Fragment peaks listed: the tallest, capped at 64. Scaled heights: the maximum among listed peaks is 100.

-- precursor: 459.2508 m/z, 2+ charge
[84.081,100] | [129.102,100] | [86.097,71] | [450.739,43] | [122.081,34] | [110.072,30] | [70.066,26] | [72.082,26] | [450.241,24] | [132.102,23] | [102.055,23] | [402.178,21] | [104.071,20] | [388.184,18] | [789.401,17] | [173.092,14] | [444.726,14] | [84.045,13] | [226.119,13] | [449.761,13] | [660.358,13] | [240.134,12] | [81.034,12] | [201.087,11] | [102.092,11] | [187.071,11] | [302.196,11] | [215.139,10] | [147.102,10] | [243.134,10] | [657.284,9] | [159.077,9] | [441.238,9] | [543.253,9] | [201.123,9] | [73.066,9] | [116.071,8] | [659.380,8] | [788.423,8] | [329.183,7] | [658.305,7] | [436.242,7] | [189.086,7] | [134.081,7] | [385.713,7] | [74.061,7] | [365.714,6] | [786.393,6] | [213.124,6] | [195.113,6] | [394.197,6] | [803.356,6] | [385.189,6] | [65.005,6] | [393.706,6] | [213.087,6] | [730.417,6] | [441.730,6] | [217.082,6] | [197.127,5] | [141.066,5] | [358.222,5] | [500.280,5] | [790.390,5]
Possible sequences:
#1 KEAISDAAL | 0.55
#2 KEEGVDKL | 0.15
More than one peptide fits the precursor and some of the fragments.
Precursor neutral mass: 916.487 Da
Annotated peaks, assuming the first: 84.045 imm. E-H2O; 84.081 imm. K-NH3; 86.097 imm. L/I; 102.055 imm. E; 132.102 y1; 213.124 b4-NH3++; 240.134 b2-H2O; 329.183 b3; 385.189 b8-NH3++; 393.706 b8++; 450.739 parent-NH3++; 660.358 y7; 789.401 y8

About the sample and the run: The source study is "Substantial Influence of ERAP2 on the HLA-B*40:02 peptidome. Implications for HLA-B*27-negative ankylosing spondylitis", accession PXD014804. Biological source: Homo sapiens. Take into account that no protease digestion was applied to these peptides. Instrument and fragmentation method: Q Exactive, HCD.